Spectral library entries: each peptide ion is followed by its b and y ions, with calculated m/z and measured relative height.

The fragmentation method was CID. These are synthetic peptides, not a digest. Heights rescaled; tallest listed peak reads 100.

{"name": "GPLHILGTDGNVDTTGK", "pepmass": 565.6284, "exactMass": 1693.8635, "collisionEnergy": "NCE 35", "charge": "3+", "MZ": [204.134,305.182,310.666,316.200,367.688,395.235,396.198,405.224,406.230,452.748,453.712,481.259,504.236,518.309,521.257,532.746,538.280,587.814,589.288,620.325,631.393,645.328,688.414,695.852,714.360,734.368,746.376,770.902,774.886,789.462,791.389,904.489,906.416,961.510,1064.485,1075.553], "h": [2,4,4,4,4,4,4,4,13,34,8,9,9,9,100,13,34,38,6,47,26,11,11,4,2,17,6,4,8,13,25,8,11,4,2,4], "label": ["y2","y3","y6^2","b6^2","y7^2","b8^2","y8^2","b4","y4","b9^2","y9^2","b10^2","y10^2","b5","y5","y11^2","b11^2","b12^2","y12^2","y6","b6","b13^2","b7","b14^2","y14^2","y7","b15^2","y15^2","b16^2","b8","y8","b9","y9","b10","y11","b11"]}

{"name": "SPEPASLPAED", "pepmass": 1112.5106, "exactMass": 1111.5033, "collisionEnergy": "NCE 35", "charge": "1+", "MZ": [431.177,482.225,544.261,569.257,631.293,682.341,779.393,799.383,850.430,928.426,979.473,1025.479], "h": [19,8,8,4,4,100,5,55,9,9,48,4], "label": ["y4","b5","y5","b6","y6","b7","b8","y8","b9","y9","b10","y10"]}

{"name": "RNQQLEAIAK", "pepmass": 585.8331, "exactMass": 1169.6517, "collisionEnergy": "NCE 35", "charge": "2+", "MZ": [218.150,271.151,320.680,331.234,385.201,399.210,402.271,420.720,477.262,512.780,527.268,531.314,640.353,644.398,769.395,772.456,840.432,900.515,953.516,1014.558,1024.553], "h": [28,2,3,10,13,3,30,34,11,4,9,6,13,3,51,1,81,1,100,7,80], "label": ["y2","b2","b5^2","y3","b6^2","b3","y4","b7^2","b8^2","b9^2","b4","y5","b5","y6","b6","y7","b7","y8","b8","y9","b9"]}

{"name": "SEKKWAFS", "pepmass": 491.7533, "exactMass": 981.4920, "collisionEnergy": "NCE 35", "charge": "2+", "MZ": [217.082,237.140,253.118,319.668,324.155,330.179,345.177,365.698,383.716,439.232,448.237,473.272,510.235,638.330,659.351,730.388,766.425,877.457], "h": [37,3,24,3,1,4,9,8,95,100,45,67,8,35,17,41,58,5], "label": ["b2","b4^2","y2","y5^2","y3","b5^2","b3","b6^2","y6^2","b7^2","y7^2","b4","y4","y5","b5","b6","y6","b7"]}

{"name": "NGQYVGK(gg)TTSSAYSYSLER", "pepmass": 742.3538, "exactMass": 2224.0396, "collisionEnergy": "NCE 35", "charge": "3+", "MZ": [300.130,304.162,334.174,417.246,431.214,459.222,463.194,481.738,494.740,504.278,532.262,538.256,562.262,575.778,581.772,619.283,632.296,654.813,667.341,682.820,736.344,754.373,779.860,803.889,832.400,861.421,881.934,904.908,917.436,961.450,962.469,963.466,988.473,1025.971,1027.495,1056.006,1063.517,1075.505,1150.549,1162.537,1237.581,1263.585,1308.618], "h": [17,9,1,13,2,10,24,5,4,35,6,3,39,6,7,24,7,16,63,10,2,77,18,8,76,18,47,12,100,6,11,72,23,13,9,4,5,16,3,9,2,2,3], "label": ["b3","y2","y5^2","y3","b7^2","y7^2","b4","b8^2","y8^2","y4","b9^2","y9^2","b5","b10^2","y10^2","b6","y11^2","b12^2","y5","y12^2","b13^2","y6","b14^2","y13^2","y14^2","b7","y15^2","b16^2","y7","b17^2","b8","y16^2","y8","b18^2","y17^2","y18^2","b9","y9","b10","y10","b11","y11","b12"]}

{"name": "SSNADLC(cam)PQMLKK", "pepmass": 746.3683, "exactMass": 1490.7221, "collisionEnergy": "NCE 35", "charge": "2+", "MZ": [275.208,289.114,360.151,372.725,388.292,452.741,475.178,509.283,519.332,566.796,588.262,602.315,647.391,659.336,673.316,702.852,845.346,904.474,973.404,1017.558,1104.445,1132.585,1203.622,1217.529,1317.665,1345.624], "h": [8,3,14,12,19,7,20,12,19,7,22,14,14,44,12,61,3,100,7,69,7,61,15,15,10,22], "label": ["y2","b3","b4","y6^2","y3","y7^2","b5","y8^2","y4","y9^2","b6","y10^2","y5","y11^2","b12^2","y12^2","b8","y7","b9","y8","b10","y9","y10","b11","y11","b12"]}

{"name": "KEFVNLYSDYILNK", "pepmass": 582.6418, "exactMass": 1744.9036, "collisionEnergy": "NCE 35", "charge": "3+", "MZ": [203.110,244.166,261.156,325.697,366.208,374.240,383.211,426.727,447.740,487.324,491.256,508.258,548.769,564.800,618.325,621.822,630.301,650.387,671.356,686.843,731.409,743.385,765.414,800.406,809.412,852.446,894.472,981.504,1015.509,1096.531,1259.594,1372.678], "h": [3,6,27,4,21,40,7,48,58,36,47,90,30,35,47,14,32,71,3,38,100,44,52,44,3,71,35,3,19,5,2,1], "label": ["b3^2","y4^2","y2","y5^2","b6^2","y3","y6^2","y7^2","b7^2","y4","b8^2","y8^2","b9^2","y9^2","b5","y10^2","b10^2","y5","y11^2","b11^2","b6","b12^2","y6","b13^2","y13^2","y7","b7","b8","y8","b9","b10","b11"]}